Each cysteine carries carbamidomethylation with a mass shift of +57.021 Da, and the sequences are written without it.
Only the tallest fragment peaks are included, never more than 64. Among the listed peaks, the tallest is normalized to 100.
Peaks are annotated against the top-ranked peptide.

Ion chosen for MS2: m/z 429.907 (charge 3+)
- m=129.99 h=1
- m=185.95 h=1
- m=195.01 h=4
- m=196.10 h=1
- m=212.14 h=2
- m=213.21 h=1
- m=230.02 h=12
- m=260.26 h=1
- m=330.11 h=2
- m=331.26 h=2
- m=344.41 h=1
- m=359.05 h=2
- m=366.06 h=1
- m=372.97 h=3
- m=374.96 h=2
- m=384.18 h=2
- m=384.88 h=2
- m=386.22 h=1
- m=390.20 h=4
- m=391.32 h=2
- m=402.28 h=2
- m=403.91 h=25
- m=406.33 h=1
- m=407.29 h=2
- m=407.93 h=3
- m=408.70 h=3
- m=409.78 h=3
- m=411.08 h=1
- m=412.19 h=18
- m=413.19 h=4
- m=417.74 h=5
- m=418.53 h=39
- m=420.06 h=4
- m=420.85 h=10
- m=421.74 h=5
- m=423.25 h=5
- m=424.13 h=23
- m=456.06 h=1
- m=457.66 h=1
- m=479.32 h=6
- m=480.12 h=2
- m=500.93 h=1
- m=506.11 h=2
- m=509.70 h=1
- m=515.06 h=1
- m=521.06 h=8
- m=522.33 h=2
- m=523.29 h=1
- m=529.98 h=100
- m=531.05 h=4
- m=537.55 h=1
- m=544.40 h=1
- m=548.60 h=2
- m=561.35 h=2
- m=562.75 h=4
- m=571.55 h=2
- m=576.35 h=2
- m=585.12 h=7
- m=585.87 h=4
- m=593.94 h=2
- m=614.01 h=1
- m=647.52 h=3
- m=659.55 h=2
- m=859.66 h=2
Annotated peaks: none made
Proposed sequence: unidentified

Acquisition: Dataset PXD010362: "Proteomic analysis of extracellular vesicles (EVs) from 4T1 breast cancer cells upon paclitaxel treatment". Sample source (organism): Mus musculus. Data were collected on LTQ Orbitrap Elite. Fragment masses are of low resolution, good to about 0.5 m/z.